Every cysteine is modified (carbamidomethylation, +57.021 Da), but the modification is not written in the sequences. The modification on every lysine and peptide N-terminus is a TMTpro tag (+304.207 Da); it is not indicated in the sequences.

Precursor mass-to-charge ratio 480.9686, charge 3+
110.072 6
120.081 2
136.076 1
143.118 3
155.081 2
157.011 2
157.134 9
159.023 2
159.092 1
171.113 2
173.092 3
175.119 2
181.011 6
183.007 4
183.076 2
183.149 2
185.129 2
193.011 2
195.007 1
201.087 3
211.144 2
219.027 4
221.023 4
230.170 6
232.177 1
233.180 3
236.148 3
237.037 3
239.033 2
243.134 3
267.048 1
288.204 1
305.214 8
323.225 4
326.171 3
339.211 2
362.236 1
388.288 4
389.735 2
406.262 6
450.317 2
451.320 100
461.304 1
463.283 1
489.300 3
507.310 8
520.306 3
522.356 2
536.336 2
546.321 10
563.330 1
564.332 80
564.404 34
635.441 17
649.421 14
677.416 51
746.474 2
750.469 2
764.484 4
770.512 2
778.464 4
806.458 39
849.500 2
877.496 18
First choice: TTGLEALK
Confidence in the match: secure
Close rivals: -
PTMs: only the fixed ones
Precursor mass error: -0.3 ppm
Cleavages seen: 7 of 7
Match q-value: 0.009
Protein match: T-complex protein 1 subunit epsilon (CCT5, A0A9F2N5K7)
Protein positions: 28-35
Taxon: Python bivittatus
Observed mass: 1439.884 Da
Fragment annotation: 143.118 is internal GL-CO, 157.134 is internal AL-CO, 171.113 is internal GL, 173.092 is internal EA-CO, 183.076 is internal EA-H2O, 185.129 is internal AL, 201.087 is internal EA, 243.134 is internal LE, 305.214 is tag ion, 406.262 is b1+, 451.320 is y1+, 489.300 is b2-H2O+, 507.310 is b2+, 536.336 is a3+, 546.321 is b3-H2O+, 564.332 is b3+, 564.404 is y2+, 635.441 is y3+, 649.421 is a4+, 677.416 is b4+, 746.474 is y4-H2O+, 764.484 is y4+, 778.464 is a5+, 806.458 is b5+, 849.500 is a6+, 877.496 is b6+

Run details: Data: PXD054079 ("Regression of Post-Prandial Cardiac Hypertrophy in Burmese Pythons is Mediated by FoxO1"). The sample was prepared from Python bivittatus. The sample: material: heart ventricle tissue; mixed: pooled feeding timepoints (TMT multiplex). Digestion was done with trypsin. Instrument used: Q Exactive HF-X. Note that fragments of known charge are reported as if singly charged.